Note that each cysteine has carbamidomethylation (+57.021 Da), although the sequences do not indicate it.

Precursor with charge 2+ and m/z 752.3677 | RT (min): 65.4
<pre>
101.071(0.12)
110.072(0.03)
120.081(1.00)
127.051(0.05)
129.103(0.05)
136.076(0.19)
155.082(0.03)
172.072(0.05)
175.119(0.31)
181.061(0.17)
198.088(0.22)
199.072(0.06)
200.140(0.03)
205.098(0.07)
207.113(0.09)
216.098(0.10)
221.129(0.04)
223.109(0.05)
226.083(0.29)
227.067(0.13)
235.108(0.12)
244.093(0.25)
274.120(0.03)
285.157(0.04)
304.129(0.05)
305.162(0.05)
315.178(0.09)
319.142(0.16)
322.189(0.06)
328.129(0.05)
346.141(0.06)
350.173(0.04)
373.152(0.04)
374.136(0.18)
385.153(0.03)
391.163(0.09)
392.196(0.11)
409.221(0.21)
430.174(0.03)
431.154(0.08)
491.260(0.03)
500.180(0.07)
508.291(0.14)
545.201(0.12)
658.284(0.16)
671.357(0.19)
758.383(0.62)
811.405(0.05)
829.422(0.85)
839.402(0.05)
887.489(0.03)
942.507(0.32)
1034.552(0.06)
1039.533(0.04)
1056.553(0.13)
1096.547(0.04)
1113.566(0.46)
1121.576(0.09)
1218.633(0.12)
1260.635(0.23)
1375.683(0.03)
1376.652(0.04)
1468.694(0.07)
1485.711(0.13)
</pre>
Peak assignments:
m/z 175.119: y1 +R
m/z 322.189: y2 +F
m/z 409.221: y3 +S
m/z 508.291: y4 +V
m/z 671.357: y5 +Y
m/z 758.383: y6 +S
m/z 829.422: y7 +A
m/z 942.507: y8 +L
m/z 1056.553: y9 +N
m/z 1113.566: y10 +G
m/z 1260.635: y11 +F
m/z 1375.683: y12 +D
m/z 244.093: b2 +QD
m/z 391.163: b3 +F
m/z 305.162: y2-NH3
m/z 392.196: y3-NH3
m/z 491.260: y4-NH3
m/z 811.405: y7-H2O
m/z 1039.533: y9-NH3
m/z 1096.547: y10-NH3
m/z 226.083: b2-H2O
m/z 227.067: b2-NH3
m/z 373.152: b3-H2O
m/z 374.136: b3-NH3
m/z 430.174: b4-H2O
m/z 431.154: b4-NH3
m/z 545.201: b5-NH3
m/z 658.284: b6-NH3
m/z 101.071: a1
m/z 216.098: a2
m/z 172.072: internal GN
m/z 205.098: internal FG
m/z 207.113: internal SF-CO
m/z 235.108: internal SF
m/z 285.157: internal GNL
m/z 319.142: internal FGN
m/z 350.173: internal SYV
m/z 120.081: immonium F
m/z 136.076: immonium Y
Match: QDFGNLASYVSFR
Estimated confidence: secure
Mass error: +3.6 ppm
Intensity explained: 81%
Backbone bonds with an ion: 12 of 12
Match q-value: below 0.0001
Stretches of unproven order: none

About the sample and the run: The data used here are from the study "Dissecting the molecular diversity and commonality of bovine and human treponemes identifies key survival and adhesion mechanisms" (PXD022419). Sample details: material: cell pellet. The protein sample was treated with trypsin for digestion. MS used: Q Exactive.